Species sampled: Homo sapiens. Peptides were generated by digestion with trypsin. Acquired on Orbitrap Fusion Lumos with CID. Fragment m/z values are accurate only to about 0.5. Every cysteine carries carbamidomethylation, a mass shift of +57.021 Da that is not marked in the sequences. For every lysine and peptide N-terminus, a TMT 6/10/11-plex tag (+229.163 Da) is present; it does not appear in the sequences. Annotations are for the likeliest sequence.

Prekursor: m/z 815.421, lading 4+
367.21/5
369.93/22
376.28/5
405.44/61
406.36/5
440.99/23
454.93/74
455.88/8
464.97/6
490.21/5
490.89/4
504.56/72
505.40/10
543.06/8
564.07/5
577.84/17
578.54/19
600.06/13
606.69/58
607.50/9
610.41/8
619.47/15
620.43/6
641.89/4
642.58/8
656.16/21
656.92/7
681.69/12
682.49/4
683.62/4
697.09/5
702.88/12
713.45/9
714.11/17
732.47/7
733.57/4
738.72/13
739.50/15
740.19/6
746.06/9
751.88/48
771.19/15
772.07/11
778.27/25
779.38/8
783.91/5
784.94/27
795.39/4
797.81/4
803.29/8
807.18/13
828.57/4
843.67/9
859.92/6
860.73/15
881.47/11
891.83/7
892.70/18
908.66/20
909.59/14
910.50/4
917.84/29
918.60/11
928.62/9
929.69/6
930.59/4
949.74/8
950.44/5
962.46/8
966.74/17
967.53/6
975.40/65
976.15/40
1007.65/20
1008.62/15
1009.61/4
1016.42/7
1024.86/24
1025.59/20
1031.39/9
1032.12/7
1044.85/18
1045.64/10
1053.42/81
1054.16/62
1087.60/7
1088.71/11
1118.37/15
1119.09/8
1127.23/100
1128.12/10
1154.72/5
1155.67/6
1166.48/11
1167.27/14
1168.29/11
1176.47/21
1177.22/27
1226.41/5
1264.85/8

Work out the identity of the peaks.
376.28: y1; 619.47: y3; 732.47: y4; 928.62: y6; 464.97: y6++; 600.06: y8++; 859.92: y12++; 917.84: y13++; 975.40: y14++; 1024.86: y15++; 1053.42: y16++; 1176.47: y18++; 367.21: b1; 610.41: b3; 369.93: b4++; 405.44: b5++; 454.93: b6++; 1007.65: b7; 504.56: b7++; 1154.72: b8; 577.84: b8++; 606.69: b9++; 713.45: b11++; 771.19: b12++; 949.74: b15++; 908.66: b6 or y13-H2O++; 620.43: y3 isotope; 733.57: y4 isotope; 929.69: y6 isotope; 1008.62: b7 isotope

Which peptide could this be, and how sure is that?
{"HQDQAVVFGVDDNQDYNRPVINEK": 0.99}

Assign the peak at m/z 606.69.
m/z 606.69, ion b9++, the first 9 residues (HQDQAVVFG), charge 2+.

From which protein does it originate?
Isoform 2 of Centrosomal protein of 170 kDa (CEP170, Q5SW79-2), residues 419 to 442.

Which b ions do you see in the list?
b1, b3, b4, b5, b6, b7, b8, b9, b11, b12 and b15.